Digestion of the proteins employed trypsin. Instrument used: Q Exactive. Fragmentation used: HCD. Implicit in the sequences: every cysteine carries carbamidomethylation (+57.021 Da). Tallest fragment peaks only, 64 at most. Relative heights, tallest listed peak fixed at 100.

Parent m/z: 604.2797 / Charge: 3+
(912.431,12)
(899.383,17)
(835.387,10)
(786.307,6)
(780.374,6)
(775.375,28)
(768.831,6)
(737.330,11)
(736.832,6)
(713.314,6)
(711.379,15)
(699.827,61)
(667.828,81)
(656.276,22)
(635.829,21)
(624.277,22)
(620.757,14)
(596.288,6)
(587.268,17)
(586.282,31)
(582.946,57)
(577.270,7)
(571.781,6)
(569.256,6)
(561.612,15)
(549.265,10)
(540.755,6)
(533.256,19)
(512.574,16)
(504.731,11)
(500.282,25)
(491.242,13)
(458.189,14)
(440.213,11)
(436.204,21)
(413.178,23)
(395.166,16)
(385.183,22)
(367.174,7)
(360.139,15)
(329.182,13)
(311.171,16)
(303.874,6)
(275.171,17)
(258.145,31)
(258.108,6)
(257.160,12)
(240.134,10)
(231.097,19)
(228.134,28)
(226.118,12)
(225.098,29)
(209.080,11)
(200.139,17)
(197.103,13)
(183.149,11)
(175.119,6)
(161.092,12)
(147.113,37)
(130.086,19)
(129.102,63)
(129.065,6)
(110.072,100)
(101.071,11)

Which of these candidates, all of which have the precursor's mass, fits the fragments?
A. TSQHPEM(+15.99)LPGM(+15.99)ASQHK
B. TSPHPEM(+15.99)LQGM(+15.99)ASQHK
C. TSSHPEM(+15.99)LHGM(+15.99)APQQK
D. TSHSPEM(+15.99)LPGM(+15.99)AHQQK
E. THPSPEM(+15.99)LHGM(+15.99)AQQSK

The answer is C, TSSHPEM(+15.99)LHGM(+15.99)APQQK. Count of matched b and y ions: 2 for A, 1 for B, 12 for C, 8 for D and 1 for E.

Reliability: very strong
Peak annotations:
101.07 immonium Q
110.07 immonium H
129.10 y1-H2O
130.09 y1-NH3
147.11 y1
161.09 a2
257.16 y2-H2O
258.11 b3-H2O
258.15 y2-NH3
275.17 y2
385.18 a4
395.17 b4-H2O
413.18 b4
500.28 y4
512.57 y13³⁺
582.95 parent-CH4SO³⁺
620.76 b11²⁺
624.28 internal-PEM(+15.99)LH
656.28 b12²⁺
667.83 y12-CH4SO²⁺
699.83 y12²⁺
711.38 y7-CH4SO
768.83 b14²⁺
775.38 y7
786.31 b7
899.38 b8
912.43 y8